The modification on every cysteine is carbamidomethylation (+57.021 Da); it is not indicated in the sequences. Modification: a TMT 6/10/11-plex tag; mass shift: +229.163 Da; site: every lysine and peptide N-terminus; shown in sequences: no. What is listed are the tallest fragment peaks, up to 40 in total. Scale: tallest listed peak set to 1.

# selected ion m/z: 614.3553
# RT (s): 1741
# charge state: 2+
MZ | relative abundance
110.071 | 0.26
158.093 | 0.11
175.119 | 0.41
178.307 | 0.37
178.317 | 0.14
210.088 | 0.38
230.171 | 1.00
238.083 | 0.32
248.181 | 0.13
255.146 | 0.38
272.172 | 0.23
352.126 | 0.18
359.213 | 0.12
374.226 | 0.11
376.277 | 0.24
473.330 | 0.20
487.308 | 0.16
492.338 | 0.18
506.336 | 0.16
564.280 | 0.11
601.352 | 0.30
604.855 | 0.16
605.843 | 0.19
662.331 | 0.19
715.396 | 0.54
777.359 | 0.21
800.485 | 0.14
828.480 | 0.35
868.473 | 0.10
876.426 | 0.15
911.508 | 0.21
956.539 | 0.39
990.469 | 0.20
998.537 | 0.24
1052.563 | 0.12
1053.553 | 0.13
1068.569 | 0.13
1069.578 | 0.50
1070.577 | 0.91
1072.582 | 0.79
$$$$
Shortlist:
1. SGINNLQPR (secure, 99%)
Chemical formula: C49[13C]4H91N16[15N]O16
Monoisotopic mass: 1226.6934 Da
Intensity explained: 41%
Backbone bonds with an ion: 8 of 8
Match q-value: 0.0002
Precursor neutral mass: 1226.696 Da
Stretches of unproven order: none
Assigned peaks:
230.171  whole tag
715.396  b5
175.119  y1
956.539  b7
255.146  y2-NH3
828.480  b6
601.352  b4
272.172  y2
911.508  y8
605.843  prec-NH3++
487.308  b3
800.485  a6
374.226  b2
158.093  y1-NH3

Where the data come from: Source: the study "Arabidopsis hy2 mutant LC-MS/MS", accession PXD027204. Sample source (organism): Arabidopsis thaliana. The sample: strain: Col-4; material: seedlings; genotype: wild type; medium: half-strength Murashige and Skoog, 1% sucrose, agar; fraction: 5. Protein cleavage by trypsin. Fragmentation was carried out by HCD, with Orbitrap Fusion Lumos as the instrument.